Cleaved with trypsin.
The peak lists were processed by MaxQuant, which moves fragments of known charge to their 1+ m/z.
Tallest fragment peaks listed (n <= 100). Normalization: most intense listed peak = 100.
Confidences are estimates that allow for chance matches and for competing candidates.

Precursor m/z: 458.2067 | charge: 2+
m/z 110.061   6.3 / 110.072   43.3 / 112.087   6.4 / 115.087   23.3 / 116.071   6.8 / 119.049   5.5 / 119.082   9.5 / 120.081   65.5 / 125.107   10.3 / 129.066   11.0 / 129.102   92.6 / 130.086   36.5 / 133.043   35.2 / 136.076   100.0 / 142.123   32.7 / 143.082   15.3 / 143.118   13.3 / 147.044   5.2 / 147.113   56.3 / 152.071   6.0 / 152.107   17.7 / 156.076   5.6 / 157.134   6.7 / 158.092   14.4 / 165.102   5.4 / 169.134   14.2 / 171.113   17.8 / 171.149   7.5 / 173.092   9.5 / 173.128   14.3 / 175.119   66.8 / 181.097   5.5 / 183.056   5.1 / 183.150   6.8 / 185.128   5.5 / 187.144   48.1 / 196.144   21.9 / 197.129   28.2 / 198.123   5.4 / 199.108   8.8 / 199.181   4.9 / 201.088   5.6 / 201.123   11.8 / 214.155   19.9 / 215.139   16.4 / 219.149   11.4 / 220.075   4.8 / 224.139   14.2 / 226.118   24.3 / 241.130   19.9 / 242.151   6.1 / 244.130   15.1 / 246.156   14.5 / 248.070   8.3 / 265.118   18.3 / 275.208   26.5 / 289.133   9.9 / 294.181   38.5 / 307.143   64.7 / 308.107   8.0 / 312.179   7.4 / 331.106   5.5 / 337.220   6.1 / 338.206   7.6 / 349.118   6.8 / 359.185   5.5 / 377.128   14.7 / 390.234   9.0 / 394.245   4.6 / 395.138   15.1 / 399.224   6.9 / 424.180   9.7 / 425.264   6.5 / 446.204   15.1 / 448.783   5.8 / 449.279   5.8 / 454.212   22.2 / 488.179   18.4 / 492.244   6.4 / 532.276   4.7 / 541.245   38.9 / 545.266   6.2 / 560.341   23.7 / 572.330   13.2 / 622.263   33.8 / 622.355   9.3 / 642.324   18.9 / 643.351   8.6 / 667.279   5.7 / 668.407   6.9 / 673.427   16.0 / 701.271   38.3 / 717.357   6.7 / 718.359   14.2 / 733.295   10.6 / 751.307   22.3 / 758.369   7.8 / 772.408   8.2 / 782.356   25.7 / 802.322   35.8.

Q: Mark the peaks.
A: imm(F) = 120.081 | y1-H2O = 129.102 | y1-NH3 = 130.086 | imm(C(cam)) = 133.043 | y1 = 147.113 | a2 = 187.144 | b2-H2O = 197.129 | b2 = 215.139 | y2-H2O = 289.133 | y2 = 307.143 | TC[Carbamidomethyl]S-H2O internal = 331.106 | TC[Carbamidomethyl]S internal = 349.118 | C[Carbamidomethyl]SF-H2O internal = 377.128 | C[Carbamidomethyl]SF internal = 395.138 | y3 = 454.212 | y4 = 541.245 | y5 = 701.271 | y6 = 802.322

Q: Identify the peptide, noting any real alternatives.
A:
* LTC[Carbamidomethyl]SFC[Carbamidomethyl]K [99%]